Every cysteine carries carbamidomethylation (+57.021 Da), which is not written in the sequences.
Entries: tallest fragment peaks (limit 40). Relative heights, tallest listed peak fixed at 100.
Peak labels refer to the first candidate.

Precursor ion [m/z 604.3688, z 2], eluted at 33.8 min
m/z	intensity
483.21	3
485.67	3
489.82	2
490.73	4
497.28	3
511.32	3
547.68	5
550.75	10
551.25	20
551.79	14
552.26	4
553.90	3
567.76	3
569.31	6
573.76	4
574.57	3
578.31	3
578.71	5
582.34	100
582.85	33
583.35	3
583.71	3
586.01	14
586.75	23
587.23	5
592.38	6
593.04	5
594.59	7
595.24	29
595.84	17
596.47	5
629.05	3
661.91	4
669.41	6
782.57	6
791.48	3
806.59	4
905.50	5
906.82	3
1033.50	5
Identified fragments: 669.41 = y6, 782.57 = y7, 806.59 = b8, 905.50 = b9, 1033.50 = b10, 595.24 = prec-H2O 2+
Possible identities: {"TPARLPVAVQR": "99%"}
Modifications: none; Calculated monoisotopic mass: 1206.7197 Da; Mass error: +2.8 ppm; Bond coverage: 5 of 10; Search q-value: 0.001; Order not fixed by the main ion series: T1-R4, P6-A8

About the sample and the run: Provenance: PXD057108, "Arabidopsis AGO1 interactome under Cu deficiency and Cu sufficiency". The biological source of the sample is Arabidopsis thaliana. The study searches for proteins interacting with ARGONAUTE 1 (AGO1) in Arabidopsis seedlings grown under copper deficiency or copper sufficiency. Twin-Strep-tagged AGO1 complexes from independent transgenic lines were affinity purified and identified by tandem MS, with a TST-GFP line as a control for nonspecific binding. The sample: strain: Col-0; material: seedlings; time: 12 days growth; extract: Strep-Tactin affinity purification of TST-AGO1 complexes. Cleaved with trypsin. Which instrument and fragmentation? Orbitrap Fusion and CID. Fragment m/z values are accurate only to about 0.5.